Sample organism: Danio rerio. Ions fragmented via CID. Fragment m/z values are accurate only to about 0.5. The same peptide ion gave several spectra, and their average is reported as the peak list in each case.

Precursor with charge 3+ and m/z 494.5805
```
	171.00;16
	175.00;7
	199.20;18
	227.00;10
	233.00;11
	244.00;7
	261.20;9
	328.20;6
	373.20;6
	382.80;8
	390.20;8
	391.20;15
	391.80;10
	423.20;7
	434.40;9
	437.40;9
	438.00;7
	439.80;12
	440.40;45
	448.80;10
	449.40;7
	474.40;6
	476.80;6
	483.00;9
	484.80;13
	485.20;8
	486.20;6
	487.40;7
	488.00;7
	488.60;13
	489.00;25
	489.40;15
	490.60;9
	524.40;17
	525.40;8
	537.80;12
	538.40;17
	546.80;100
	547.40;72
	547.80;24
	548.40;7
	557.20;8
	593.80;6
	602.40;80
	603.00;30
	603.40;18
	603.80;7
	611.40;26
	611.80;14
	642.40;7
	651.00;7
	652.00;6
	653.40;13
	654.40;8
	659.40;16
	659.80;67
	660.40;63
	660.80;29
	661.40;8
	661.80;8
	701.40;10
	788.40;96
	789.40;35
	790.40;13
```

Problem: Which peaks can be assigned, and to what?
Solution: 175.00 = y1 +R; 437.40 = y3 +YV; 524.40 = y4 +S; 653.40 = y5 +E; 391.20 = y6(2+) +K; 448.80 = y7(2+) +D; 546.80 = y9(2+) +PV; 611.40 = y10(2+) +E; 659.80 = y11(2+) +P; 440.40 = y11(3+); 261.20 = b2 +YP; 390.20 = b3 +E; 487.40 = b4 +P; 701.40 = b6 +VD

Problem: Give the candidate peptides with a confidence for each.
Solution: YPEPVDKESYVR
Probability correct: 0.99
Alternative assignments: none close

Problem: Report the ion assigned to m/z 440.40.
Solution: m/z 440.40 is due to y11(3+), that is, the last 11 residues (PEPVDKESYVR), charge 3+.